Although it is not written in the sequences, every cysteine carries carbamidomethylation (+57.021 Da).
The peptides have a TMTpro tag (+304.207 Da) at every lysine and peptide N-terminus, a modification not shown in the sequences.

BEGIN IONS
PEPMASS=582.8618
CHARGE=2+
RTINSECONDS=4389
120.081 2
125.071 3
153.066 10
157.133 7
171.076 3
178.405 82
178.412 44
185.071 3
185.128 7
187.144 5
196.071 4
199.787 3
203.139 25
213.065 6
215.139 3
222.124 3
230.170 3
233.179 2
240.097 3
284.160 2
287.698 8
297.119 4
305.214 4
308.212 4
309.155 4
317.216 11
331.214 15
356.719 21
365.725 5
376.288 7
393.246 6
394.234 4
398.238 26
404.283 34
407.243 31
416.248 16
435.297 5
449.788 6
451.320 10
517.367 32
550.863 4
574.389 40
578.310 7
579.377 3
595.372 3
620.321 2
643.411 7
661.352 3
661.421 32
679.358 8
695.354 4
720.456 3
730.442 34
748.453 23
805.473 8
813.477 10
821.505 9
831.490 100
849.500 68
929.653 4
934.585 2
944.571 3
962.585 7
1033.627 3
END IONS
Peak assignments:
203.139,y2
404.283,b1
517.367,b2
574.389,b3
661.421,b4
748.453,b5
849.500,b6
962.585,b7
1033.627,b8
185.128,y2-H2O
643.411,b4-H2O
730.442,b5-H2O
831.490,b6-H2O
944.571,b7-H2O
376.288,a1
720.456,a5
821.505,a6
934.585,a7
187.144,int. TL-CO
215.139,int. TL
305.214,cleaved tag
Peptide candidates:
* VIGSSTLAL (0.99)
PTMs: only the fixed ones
Molecular formula: C46[13C]7H94N10[15N]2O16
Theoretical neutral mass: 1163.7086 Da
Error: +0.4 ppm
Matched intensity: 52%
Cleavages seen: 8 of 8
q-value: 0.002
Source protein: Inositol monophosphatase 2 (IMPA2, O14732)
Protein positions: 203-211
Organism: Homo sapiens
Order taken from the database: none

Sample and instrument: Source species: Homo sapiens. Protease for the digest: trypsin. Acquisition: HCD on Orbitrap Fusion Lumos.